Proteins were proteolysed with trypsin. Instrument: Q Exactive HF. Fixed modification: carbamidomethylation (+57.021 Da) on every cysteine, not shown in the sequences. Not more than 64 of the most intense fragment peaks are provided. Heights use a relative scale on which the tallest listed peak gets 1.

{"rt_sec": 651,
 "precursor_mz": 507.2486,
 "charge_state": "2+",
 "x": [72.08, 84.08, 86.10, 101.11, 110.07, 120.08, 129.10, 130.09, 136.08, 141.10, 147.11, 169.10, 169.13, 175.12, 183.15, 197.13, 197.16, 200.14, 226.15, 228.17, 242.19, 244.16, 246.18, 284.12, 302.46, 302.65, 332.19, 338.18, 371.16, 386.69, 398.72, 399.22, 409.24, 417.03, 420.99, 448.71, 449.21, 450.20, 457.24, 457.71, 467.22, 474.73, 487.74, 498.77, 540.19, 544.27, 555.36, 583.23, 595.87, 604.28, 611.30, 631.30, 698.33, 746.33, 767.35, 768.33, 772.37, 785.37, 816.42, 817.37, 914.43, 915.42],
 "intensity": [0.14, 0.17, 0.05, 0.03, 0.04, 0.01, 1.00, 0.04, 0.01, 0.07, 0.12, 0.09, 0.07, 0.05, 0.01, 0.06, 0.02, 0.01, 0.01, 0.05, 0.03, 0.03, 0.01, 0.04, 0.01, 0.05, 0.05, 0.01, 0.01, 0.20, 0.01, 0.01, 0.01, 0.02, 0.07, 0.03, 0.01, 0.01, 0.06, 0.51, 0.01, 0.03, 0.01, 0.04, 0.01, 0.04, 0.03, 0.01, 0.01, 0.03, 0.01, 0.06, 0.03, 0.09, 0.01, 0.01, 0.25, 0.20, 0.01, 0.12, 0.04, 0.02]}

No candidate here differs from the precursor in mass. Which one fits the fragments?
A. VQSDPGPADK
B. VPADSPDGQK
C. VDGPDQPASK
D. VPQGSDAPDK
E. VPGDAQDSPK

The answer is B. b and y ions matched to peaks: 3 for A, 9 for B, 3 for C, 5 for D and 6 for E.

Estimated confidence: confident
Annotated peaks:
147.11  y1
332.19  y3
544.27  y5
631.30  y6
746.33  y7
817.37  y8
914.43  y9
457.71  y9^2
197.13  b2
129.10  y1-H2O
130.09  y1-NH3
448.71  y9-H2O^2
169.13  a2
284.12  internal-PAD
371.16  internal-PADS
583.23  internal-PADSPD
72.08  imm. V
84.08  imm. K-NH3
101.11  imm. K